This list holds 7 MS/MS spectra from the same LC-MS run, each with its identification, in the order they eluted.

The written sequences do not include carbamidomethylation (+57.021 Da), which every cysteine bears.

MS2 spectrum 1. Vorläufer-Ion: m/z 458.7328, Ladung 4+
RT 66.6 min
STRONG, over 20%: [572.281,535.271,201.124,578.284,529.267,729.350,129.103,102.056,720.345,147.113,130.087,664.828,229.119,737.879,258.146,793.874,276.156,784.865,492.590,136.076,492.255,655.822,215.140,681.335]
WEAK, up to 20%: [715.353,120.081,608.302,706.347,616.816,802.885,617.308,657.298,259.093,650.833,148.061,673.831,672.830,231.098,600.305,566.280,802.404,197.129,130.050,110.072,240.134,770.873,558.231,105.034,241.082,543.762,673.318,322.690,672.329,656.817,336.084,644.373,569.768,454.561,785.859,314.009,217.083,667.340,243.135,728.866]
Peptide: VEELEGERSRLEEEK
Estimated probability: 99%
Also possible: nothing close
Assignments:
102.056	E immonium
129.103	y1-18
130.087	y1-17
147.113	y1
201.124	a2
215.140	internal EL-28
229.119	b2
231.098	internal EE-28
241.082	internal EE-18
243.135	internal EL
258.146	y2-18
259.093	internal EE
276.156	y2
454.561	y11^3
492.255	y12^3
492.590	y12^3 M+1
535.271	y13^3
578.284	y14^3
608.302	y10-17^2
616.816	y10^2
672.329	y11-18^2
672.830	y11-17^2
681.335	y11^2
737.879	y12^2
802.404	y13^2

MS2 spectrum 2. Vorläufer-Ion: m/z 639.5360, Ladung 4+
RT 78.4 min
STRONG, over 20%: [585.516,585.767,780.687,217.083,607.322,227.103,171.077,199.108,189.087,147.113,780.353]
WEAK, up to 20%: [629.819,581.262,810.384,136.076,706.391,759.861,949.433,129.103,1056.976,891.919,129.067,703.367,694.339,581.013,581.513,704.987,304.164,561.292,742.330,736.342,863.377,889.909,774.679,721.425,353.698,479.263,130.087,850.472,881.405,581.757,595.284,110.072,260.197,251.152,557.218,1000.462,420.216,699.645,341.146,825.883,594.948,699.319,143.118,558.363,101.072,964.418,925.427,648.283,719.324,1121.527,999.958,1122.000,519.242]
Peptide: TDPENTDYTMEHGATRNFQAEK
Estimated probability: 99%
Also possible: nothing close
Assignments:
101.072	Q immonium
110.072	H immonium
129.103	y1-18
130.087	y1-17
136.076	Y immonium
147.113	y1
189.087	a2
217.083	b2
341.146	internal PEN
420.216	y11^3
557.218	b5
561.292	y10^2
585.516	y20^4
585.767	y20^4 M+1
594.948	y15^3
595.284	y15^3 M+1
629.819	y11^2
694.339	y12^2
704.987	y18^3
759.861	y13^2
780.353	y20^3
780.687	y20^3 M+1
810.384	y14^2
891.919	y15^2
949.433	y16^2
999.958	y17^2
1000.462	y17^2 M+1
1056.976	y18^2
Probably mixed in: HIEVQVAQETRNVSTGSAENEEK (4+, m/z 639.57): b2 251.152, b4 479.263, y4 519.242, b5 607.322, y5 648.283, b6 706.391, y6 719.324, y8 863.377, y9 964.418

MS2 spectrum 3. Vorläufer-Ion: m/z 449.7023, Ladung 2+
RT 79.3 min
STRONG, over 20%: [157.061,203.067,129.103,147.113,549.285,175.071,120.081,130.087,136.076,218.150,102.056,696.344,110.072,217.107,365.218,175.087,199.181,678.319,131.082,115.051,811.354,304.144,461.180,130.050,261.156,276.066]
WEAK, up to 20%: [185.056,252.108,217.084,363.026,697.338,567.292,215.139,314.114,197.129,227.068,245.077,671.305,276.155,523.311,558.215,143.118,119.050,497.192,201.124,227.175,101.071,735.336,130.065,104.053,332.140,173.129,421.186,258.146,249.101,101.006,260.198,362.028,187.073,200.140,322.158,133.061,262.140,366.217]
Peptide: [+42.0106]-CFKCNK
Estimated probability: 99%
Also possible: nothing close
Assignments:
120.081	F immonium
129.103	y1-18
130.087	y1-17
147.113	y1
261.156	y2
421.186	y3
461.180	b3-17
549.285	y4
696.344	y5

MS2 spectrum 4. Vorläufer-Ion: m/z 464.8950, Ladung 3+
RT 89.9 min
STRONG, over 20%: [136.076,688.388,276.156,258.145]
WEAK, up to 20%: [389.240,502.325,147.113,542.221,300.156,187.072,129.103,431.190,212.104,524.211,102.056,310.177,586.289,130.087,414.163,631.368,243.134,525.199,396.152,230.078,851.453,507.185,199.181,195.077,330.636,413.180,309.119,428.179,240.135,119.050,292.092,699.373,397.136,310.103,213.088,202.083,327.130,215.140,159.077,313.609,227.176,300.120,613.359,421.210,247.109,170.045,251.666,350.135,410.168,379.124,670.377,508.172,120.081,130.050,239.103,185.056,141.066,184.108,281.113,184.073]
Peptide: NPDSQYGELIEK
Estimated probability: 99%
Also possible: nothing close
Assignments:
102.056	E immonium
129.103	y1-18
130.087	y1-17
136.076	Y immonium
147.113	y1
159.077	internal GE-28
184.108	a2
187.072	internal GE
195.077	b2-17
199.181	internal LI-28
212.104	b2
213.088	internal PD
215.140	internal EL-28
227.176	internal LI
243.134	internal EL
251.666	y4^2
258.145	y2-18
276.156	y2
300.120	internal PDS
300.156	internal GEL
309.119	b3-18
310.103	b3-17
327.130	b3
350.135	internal YGE
389.240	y3
396.152	b4-18
397.136	b4-17
414.163	b4
428.179	internal PDSQ
502.325	y4
524.211	b5-18
525.199	b5-17
542.221	b5
613.359	y5-18
631.368	y5
670.377	y6-18
688.388	y6
851.453	y7

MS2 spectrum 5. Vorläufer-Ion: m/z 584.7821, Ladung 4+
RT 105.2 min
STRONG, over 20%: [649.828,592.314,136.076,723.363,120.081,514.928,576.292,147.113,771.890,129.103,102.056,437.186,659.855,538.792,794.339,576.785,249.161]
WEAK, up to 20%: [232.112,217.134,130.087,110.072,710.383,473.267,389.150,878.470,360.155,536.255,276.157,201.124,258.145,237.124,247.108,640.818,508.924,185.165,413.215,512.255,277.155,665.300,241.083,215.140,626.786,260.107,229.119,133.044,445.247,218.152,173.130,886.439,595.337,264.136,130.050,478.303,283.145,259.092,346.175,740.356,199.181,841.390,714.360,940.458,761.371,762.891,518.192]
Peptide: YICVEEPFDGTNTARAVHEK
Estimated probability: 99%
Also possible: nothing close
Assignments:
102.056	E immonium
110.072	H immonium
120.081	F immonium
129.103	y1-18
130.087	y1-17
133.044	C(cam) immonium
136.076	Y immonium
147.113	y1
201.124	internal VE-28
229.119	internal VE
232.112	internal CV-28
241.083	internal EE-18
249.161	a2
258.145	y2-18
259.092	internal EE
260.107	internal CV
276.157	y2
277.155	b2
360.155	internal PFD
389.150	internal CVE
413.215	y3
437.186	b3
514.928	y14^3
518.192	internal CVEE
536.255	b4
592.314	y11^2
640.818	y12-18^2
649.828	y12^2
665.300	b5
714.360	y13-18^2
723.363	y13^2
771.890	y14^2
794.339	b6

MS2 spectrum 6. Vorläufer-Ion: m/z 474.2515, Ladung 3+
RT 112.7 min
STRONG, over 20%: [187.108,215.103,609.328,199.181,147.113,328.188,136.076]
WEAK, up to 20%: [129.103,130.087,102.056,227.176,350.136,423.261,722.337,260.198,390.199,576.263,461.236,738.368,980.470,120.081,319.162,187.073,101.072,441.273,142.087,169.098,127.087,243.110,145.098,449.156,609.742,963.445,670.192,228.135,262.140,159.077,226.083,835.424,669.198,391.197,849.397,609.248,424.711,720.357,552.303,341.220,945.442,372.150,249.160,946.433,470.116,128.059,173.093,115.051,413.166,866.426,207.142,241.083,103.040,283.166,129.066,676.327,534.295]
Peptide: DVIINQEGEYIK
Estimated probability: 99%
Also possible: nothing close
Assignments:
101.072	Q immonium
102.056	E immonium
129.103	y1-18
130.087	y1-17
136.076	Y immonium
147.113	y1
159.077	internal EG-28
187.073	internal EG
187.108	a2
199.181	internal II-28
215.103	b2
227.176	internal II
228.135	internal IN
243.110	internal NQ
260.198	y2
328.188	b3
341.220	internal IIN
350.136	internal GEY
372.150	internal NQE
423.261	y3
424.711	y7-18^2
441.273	b4
534.295	y4-18
552.303	y4
609.328	y5
720.357	y6-18
738.368	y6
849.397	y7-17
866.426	y7
963.445	y8-17
980.470	y8

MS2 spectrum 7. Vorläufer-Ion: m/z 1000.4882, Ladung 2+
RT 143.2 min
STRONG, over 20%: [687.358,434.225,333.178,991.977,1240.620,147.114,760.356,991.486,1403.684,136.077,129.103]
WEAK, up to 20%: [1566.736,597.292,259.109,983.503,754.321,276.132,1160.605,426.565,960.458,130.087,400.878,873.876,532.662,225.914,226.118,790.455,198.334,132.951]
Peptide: [-17.0265]-QGTEIDGRSISLYYTGEK
Estimated probability: 90%
Also possible: nothing close
Assignments:
129.103	y1-18
130.087	y1-17
136.077	Y immonium
147.114	y1
333.178	y3
434.225	y4
597.292	y5
687.358	y12^2
760.356	y6
960.458	y8
991.486	precursor-18^2
991.977	precursor-17^2
1240.620	b12
1403.684	b13
1566.736	b14

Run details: organism=Homo sapiens. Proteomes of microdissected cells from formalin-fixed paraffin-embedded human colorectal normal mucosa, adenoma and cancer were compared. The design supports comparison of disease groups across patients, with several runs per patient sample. Sample details: material: colorectal tissue, microdissected cells (FFPE); clinical group: adenoma. Digest: trypsin. How were the ions fragmented? By HCD.